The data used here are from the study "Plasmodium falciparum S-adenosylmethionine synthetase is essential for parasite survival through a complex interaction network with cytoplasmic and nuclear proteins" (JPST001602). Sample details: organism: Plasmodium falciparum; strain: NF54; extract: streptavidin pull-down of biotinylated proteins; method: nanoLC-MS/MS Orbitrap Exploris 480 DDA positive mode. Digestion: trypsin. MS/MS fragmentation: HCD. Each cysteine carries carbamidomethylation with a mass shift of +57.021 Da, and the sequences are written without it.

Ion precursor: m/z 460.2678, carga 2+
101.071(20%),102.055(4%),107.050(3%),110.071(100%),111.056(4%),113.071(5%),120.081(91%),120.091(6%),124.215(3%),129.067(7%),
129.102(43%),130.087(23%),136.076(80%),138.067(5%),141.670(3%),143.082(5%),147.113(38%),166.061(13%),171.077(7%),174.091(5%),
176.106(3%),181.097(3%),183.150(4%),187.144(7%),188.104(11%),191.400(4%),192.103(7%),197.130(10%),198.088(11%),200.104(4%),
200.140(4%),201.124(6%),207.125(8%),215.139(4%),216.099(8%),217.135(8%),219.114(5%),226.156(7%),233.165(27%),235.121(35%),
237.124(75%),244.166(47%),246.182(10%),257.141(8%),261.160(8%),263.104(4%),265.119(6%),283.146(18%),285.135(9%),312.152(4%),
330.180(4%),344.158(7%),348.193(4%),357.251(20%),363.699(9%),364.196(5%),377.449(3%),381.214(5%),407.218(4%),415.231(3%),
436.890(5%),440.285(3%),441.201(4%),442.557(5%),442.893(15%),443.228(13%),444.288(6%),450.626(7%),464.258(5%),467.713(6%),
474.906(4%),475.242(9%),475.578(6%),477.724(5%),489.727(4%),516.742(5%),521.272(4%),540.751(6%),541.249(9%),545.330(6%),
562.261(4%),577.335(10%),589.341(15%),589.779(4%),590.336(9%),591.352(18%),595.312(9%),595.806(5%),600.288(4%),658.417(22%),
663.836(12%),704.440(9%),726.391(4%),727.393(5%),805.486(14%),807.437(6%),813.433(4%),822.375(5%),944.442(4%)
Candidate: NTIFSIPK
Probability: 0.99
Modifications: none | Calculated monoisotopic mass: 918.5175 Da | Precursor mass error: +3.9 ppm | Share of listed intensity explained: 30% | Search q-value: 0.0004 | Neutral mass: 918.521 Da | Order not fixed by the main ion series: none
Explained peaks:
  147.113 y1
  244.166 y2
  357.251 y3
  444.288 y4
  591.352 y5
  704.440 y6
  805.486 y7
  216.099 b2
  129.102 y1-H2O
  130.087 y1-NH3
  226.156 y2-H2O
  198.088 b2-H2O
  312.152 b3-NH3
  188.104 a2
  330.180 IFS-H2O internal
  348.193 IFS internal
  120.081 immonium F